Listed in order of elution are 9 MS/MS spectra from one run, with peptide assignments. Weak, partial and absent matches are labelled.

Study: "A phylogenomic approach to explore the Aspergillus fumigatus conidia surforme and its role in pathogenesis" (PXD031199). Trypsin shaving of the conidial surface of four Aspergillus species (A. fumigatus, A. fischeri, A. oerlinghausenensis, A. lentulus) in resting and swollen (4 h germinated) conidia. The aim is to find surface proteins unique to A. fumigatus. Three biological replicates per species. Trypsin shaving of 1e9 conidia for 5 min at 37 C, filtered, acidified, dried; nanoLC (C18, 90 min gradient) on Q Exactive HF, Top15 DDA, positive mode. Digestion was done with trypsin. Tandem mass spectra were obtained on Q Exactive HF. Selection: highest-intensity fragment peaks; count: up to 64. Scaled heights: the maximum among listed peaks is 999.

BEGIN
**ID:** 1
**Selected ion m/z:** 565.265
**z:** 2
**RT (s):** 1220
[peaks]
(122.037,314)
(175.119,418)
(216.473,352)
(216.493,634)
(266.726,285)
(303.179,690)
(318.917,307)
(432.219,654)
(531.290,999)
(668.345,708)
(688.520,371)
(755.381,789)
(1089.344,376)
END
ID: SDATSDHIQR
Probability correct: 80%
Interpreted peaks: 175.119 [y(1)]; 303.179 [y(2)]; 668.345 [y(5)]; 755.381 [y(6)]

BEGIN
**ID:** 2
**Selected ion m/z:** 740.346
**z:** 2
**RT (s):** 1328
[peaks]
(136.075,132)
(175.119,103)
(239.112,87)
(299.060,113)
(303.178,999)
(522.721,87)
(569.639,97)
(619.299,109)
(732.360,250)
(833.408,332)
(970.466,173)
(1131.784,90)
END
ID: YGSTTHTVNTDQR
Probability correct: 90%
Monoisotopic mass: 1478.6750 Da; Explained intensity: 81%; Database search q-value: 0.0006
Interpreted peaks: 175.119 [y(1)]; 303.178 [y(2)]; 732.360 [y(6)]; 833.408 [y(7)]; 970.466 [y(8)]; 239.112 [internal TH]; 136.075 [immonium Y]

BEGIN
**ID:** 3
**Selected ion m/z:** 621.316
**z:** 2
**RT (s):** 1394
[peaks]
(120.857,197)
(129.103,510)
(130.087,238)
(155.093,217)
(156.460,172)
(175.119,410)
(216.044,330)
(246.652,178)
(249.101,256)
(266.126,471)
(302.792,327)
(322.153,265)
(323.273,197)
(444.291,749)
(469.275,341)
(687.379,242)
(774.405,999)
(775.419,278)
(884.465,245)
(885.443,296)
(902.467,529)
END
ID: TTHQSGADVAVR
Probability correct: 90%
Monoisotopic mass: 1240.6160 Da; Explained intensity: 56%; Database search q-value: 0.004; Protein match: Glutaminase GtaA (NFIA_070220, A1D807)
Interpreted peaks: 175.119 [y(1)]; 444.291 [y(4)]; 687.379 [y(7)]; 774.405 [y(8)]; 902.467 [y(9)]; 884.465 [y(9)-H2O]; 885.443 [y(9)-NH3]; 322.153 [b(3)-H2O]; 266.126 [internal HQ]

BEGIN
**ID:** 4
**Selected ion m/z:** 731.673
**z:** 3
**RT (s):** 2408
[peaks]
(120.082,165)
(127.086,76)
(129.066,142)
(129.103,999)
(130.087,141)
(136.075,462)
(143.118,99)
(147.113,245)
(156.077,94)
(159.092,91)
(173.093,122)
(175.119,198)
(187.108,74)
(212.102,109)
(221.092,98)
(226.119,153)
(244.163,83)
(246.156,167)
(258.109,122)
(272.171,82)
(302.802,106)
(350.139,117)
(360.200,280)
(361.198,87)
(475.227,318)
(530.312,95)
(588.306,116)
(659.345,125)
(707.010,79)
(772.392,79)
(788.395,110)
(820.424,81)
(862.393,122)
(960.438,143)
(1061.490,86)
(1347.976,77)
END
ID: AGEEFGKEVNATGDEAIN(+0.98)NAR
Probability correct: 80%
Could also be: AGEEFGKEVNATGDEAINN(+0.98)AR - 20%
Interpreted peaks under the best match: 175.119 [y(1)]; 246.156 [y(2)]; 360.200 [y(3)]; 475.227 [y(4)]; 588.306 [y(5)]; 659.345 [y(6)]; 788.395 [y(7)]; 960.438 [y(9)]; 129.066 [b(2)]; 258.109 [b(3)]; 1061.490 [b(10)]; 120.082 [immonium F]

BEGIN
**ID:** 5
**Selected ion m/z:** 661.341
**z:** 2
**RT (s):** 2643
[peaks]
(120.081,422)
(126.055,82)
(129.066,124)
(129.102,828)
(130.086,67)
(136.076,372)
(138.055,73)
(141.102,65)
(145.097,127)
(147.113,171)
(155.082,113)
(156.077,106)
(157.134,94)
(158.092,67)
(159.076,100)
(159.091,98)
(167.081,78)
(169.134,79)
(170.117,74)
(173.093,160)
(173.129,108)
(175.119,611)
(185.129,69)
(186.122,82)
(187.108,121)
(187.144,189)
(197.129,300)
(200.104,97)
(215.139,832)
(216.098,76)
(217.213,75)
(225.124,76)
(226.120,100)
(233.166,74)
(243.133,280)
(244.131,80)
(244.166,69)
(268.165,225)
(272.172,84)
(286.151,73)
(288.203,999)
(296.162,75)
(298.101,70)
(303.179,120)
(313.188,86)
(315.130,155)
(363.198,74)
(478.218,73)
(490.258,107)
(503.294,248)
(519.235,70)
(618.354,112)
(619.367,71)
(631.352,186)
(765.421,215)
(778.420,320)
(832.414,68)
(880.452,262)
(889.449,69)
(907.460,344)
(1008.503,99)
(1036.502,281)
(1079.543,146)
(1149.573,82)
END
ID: ATLEEFQTVQR
Probability correct: 99%
Monoisotopic mass: 1320.6674 Da; Explained intensity: 31%; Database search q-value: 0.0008
Interpreted peaks: 175.119 [y(1)]; 303.179 [y(2)]; 503.294 [y(4)]; 631.352 [y(5)]; 778.420 [y(6)]; 907.460 [y(7)]; 1036.502 [y(8)]; 1149.573 [y(9)]; 173.093 [b(2)]; 158.092 [y(1)-NH3]; 286.151 [y(2)-NH3]; 889.449 [y(7)-H2O]; 155.082 [b(2)-H2O]; 268.165 [b(3)-H2O]; 145.097 [a(2)]; 120.081 [immonium F]

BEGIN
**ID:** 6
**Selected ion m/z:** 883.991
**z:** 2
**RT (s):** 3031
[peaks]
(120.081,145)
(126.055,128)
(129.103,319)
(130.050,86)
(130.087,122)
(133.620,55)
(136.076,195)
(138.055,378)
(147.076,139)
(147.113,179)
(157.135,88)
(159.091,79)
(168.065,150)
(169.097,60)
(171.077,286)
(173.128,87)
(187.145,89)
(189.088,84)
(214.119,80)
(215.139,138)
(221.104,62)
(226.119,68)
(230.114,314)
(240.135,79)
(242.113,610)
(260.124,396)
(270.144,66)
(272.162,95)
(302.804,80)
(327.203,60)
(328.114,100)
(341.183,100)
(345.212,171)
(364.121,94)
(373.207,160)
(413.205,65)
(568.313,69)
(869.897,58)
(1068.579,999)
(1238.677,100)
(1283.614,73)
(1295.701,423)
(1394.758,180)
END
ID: TSAIVGGLPAAGREVIAGQ
Probability correct: 90%
Monoisotopic mass: 1765.9686 Da; Explained intensity: 56%; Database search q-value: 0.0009; Protein match: Fibronectin type III domain protein (NFIA_044900, A1CV94); Specificity: one end was not made by the enzyme
Interpreted peaks: 147.076 [y(1)]; 1068.579 [y(11)]; 1238.677 [y(13)]; 1295.701 [y(14)]; 1394.758 [y(15)]; 189.088 [b(2)]; 260.124 [b(3)]; 373.207 [b(4)]; 130.050 [y(1)-NH3]; 171.077 [b(2)-H2O]; 242.113 [b(3)-H2O]; 568.313 [b(7)-H2O]; 345.212 [a(4)]; 169.097 [internal PA]; 214.119 [internal VGG]; 240.135 [internal PAA]; 272.162 [internal SAI]; 327.203 [internal IVGG]

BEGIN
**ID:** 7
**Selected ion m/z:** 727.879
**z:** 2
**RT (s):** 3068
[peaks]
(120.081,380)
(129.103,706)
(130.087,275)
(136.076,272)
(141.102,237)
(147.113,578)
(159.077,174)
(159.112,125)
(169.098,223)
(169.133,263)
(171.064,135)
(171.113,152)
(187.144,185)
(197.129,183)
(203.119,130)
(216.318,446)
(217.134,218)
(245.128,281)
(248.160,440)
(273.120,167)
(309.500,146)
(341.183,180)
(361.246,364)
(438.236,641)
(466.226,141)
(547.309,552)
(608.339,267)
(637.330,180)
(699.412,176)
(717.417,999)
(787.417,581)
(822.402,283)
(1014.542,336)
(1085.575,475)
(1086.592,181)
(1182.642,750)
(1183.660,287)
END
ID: ASNPAD(-18.01)SLGLGELTK
Probability correct: 85%
Monoisotopic mass: 1453.7413 Da; Explained intensity: 57%; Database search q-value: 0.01
Interpreted peaks: 147.113 [y(1)]; 248.160 [y(2)]; 361.246 [y(3)]; 547.309 [y(5)]; 717.417 [y(7)]; 1014.542 [y(10)]; 1085.575 [y(11)]; 1182.642 [y(12)]; 159.077 [b(2)]; 273.120 [b(3)]; 129.103 [y(1)-H2O]; 130.087 [y(1)-NH3]; 699.412 [y(7)-H2O]; 245.128 [a(3)]; 141.102 [internal PA-CO]; 169.098 [internal PA]; 171.113 [internal LG]

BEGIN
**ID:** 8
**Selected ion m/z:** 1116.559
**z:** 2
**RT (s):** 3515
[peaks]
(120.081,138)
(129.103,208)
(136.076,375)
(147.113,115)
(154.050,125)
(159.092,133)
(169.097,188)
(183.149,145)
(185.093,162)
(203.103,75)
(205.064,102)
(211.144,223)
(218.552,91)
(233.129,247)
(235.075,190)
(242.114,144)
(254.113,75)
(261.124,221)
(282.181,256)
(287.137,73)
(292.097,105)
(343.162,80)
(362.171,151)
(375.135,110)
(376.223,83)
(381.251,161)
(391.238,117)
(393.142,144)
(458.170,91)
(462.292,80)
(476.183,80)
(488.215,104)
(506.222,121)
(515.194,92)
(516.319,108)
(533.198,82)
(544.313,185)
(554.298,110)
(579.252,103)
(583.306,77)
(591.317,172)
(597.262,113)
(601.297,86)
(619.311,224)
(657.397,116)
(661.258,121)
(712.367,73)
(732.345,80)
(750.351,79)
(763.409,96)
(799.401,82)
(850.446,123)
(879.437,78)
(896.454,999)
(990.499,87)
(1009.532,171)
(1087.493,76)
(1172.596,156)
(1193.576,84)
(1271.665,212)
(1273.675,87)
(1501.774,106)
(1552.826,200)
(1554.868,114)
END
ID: SM(+15.99)GTTGQPAIVYLPSGTYLMK picked at isotope +1
Probability correct: 99%
Monoisotopic mass: 2230.1014 Da; Explained intensity: 68%; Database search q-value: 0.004
Interpreted peaks: 147.113 [y(1)]; 391.238 [y(3)]; 554.298 [y(4)]; 712.367 [y(6)]; 799.401 [y(7)]; 896.454 [y(8)]; 1009.532 [y(9)]; 1172.596 [y(10)]; 1271.665 [y(11)]; 1552.826 [y(14)]; 235.075 [b(2)]; 292.097 [b(3)]; 393.142 [b(4)]; 129.103 [y(1)-H2O]; 261.124 [y(2)-NH3]; 879.437 [y(8)-NH3]; 990.499 [y(19)-NH3(2+)]; 375.135 [b(4)-H2O]; 476.183 [b(5)-H2O]; 533.198 [b(6)-H2O]; 661.258 [b(7)-H2O]; 169.097 [internal PA]; 183.149 [internal LP-CO]; 185.093 [internal PS]; 203.103 [internal TT]; 205.064 [internal M(+15.99)G]; 211.144 [internal LP]; 242.114 [internal PSG]; 282.181 [internal PAI]; 343.162 [internal PSGT]; 376.223 [internal IVY]; 381.251 [internal PAIV]; 506.222 [internal PSGTY]; 544.313 [internal PAIVY]; 619.311 [internal PSGTYL]; 657.397 [internal PAIVYL]; 136.076 [immonium Y]

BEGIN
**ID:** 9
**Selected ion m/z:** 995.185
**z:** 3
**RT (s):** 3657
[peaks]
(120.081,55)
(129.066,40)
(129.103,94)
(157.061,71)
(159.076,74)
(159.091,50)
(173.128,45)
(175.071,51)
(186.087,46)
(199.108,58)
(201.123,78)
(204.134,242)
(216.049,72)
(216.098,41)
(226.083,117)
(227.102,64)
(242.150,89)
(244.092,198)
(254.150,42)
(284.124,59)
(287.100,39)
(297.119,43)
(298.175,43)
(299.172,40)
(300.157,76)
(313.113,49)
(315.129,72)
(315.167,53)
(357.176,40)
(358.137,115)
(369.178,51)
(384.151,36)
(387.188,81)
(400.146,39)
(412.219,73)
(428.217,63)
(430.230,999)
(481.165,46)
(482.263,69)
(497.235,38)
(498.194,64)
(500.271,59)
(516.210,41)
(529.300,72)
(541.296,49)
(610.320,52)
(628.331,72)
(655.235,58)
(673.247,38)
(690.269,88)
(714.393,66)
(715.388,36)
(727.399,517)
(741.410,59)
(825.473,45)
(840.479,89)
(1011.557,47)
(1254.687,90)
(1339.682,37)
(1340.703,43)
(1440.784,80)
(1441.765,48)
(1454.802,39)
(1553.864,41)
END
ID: not identified